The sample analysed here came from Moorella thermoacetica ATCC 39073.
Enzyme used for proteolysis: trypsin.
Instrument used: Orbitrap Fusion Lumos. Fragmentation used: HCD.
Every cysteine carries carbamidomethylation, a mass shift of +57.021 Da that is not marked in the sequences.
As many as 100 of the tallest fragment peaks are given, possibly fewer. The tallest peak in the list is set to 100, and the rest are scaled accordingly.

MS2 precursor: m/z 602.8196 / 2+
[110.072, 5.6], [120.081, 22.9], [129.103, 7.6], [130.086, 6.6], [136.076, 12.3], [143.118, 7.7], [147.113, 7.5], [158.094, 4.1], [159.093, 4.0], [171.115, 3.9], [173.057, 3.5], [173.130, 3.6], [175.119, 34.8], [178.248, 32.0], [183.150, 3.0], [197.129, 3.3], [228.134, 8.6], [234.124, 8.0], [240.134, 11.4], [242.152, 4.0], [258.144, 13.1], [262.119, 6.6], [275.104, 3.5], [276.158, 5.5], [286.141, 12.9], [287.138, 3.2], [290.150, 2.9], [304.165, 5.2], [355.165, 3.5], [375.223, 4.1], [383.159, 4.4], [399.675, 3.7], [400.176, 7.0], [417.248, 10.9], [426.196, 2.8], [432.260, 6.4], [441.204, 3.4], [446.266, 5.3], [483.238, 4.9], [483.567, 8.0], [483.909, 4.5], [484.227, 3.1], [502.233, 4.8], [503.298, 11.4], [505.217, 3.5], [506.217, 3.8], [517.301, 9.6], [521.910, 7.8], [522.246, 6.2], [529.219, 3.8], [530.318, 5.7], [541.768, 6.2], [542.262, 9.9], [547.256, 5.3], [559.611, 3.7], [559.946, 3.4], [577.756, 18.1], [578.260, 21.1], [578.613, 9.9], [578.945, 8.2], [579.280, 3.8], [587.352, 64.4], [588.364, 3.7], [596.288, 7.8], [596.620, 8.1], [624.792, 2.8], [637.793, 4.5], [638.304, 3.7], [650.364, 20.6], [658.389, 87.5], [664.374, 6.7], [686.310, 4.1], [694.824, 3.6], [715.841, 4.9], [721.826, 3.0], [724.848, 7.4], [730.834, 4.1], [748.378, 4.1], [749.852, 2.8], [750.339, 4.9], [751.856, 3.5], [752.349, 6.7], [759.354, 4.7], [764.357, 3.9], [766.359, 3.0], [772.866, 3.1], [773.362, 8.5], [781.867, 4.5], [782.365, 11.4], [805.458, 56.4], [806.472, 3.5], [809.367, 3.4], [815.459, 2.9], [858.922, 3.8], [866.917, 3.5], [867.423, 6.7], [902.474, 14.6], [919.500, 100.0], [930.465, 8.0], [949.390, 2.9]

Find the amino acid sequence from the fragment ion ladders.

Precursor m/z 602.8196 at 2+ works out to 1203.625 Da neutral mass.

y fragments, read from the C-terminus, starting with one water and one proton (19.018):
y1 175.119: +156.101 = R
y2 304.165: +129.046 = E
y3 417.248: +113.083 = L/I
y5 587.352: +170.104 = tentatively A + V, or G + L/I, order unknown
y6 658.389: +71.037 = A
y7 805.458: +147.069 = F
y8 919.500: +114.042 = N
Between the last y ion and the whole peptide (MH+): 285.13 = tentatively E + R, or V + W, order unknown

We read the b series from the N-terminus, starting from a proton (1.007):
b2 173.057: +172.050 = tentatively D + G, order unknown
b3 286.141: +113.084 = L/I
b5 547.256: +261.115 = tentatively F + N, order unknown

Result: [gap 172.050]LNFA[gap 170.104]LER, incomplete where a mass is shown. Each L may be isoleucine.

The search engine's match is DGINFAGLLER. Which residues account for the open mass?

172.050: DG, 172.048 by calculation
170.104: GL, 170.106 by calculation
Calculated mass 1203.625 Da; observed 1203.625 Da.

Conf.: 99%
Peak assignments:
120.081: immonium F
143.118: GI-CO internal
158.094: y1-NH3
171.115: GI internal
173.057: b2
175.119: y1
228.134: IN internal
234.124: NF-CO internal
242.152: AGL internal
258.144: a3
262.119: NF internal
286.141: b3
287.138: y2-NH3
304.165: y2
383.159: b4-NH3
417.248: y3
547.256: b5
587.352: y5
658.389: y6
805.458: y7
902.474: y8-NH3
919.500: y8